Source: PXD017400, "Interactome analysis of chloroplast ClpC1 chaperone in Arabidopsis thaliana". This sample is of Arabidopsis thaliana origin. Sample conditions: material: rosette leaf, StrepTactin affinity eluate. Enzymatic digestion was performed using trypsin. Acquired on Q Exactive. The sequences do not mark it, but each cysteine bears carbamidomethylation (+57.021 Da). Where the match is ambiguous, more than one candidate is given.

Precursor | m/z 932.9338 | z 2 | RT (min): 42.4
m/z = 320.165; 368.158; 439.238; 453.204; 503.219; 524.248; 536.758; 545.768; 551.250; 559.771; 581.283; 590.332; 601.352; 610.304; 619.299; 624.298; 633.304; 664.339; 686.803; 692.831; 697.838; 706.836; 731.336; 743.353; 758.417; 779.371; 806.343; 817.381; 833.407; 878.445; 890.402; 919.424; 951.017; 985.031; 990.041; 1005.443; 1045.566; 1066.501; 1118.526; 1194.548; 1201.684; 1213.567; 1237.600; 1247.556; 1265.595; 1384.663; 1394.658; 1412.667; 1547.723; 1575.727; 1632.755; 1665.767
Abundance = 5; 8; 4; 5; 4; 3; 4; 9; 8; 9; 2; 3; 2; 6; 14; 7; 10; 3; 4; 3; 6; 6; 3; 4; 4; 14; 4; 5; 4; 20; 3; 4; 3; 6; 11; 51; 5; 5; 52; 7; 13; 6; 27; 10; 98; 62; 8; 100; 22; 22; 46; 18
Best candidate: AQTNDRFGDLFFYGVD
P(correct): 99%
Runners-up: none found
Modifications: none; Bonds covered: 8 of 15; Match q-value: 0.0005; Peptide ends: one end was not made by the enzyme
Ion assignments: 1412.667 is b_12, 1265.595 is b_11, 1384.663 is a_12, 1118.526 is b_10, 1005.443 is b_9, 1632.755 is b_14, 1237.600 is a_11, 1575.727 is b_13, 1665.767 is y_14, 779.371 is b_13-H2O 2+, 633.304 is b_11 2+, 559.771 is b_10 2+, 1394.658 is b_12-H2O, 551.250 is b_10-NH3 2+, 624.298 is b_11-H2O 2+, 697.838 is b_12-H2O 2+, 706.836 is b_12 2+, 453.204 is y_4, 503.219 is b_9 2+, 890.402 is b_8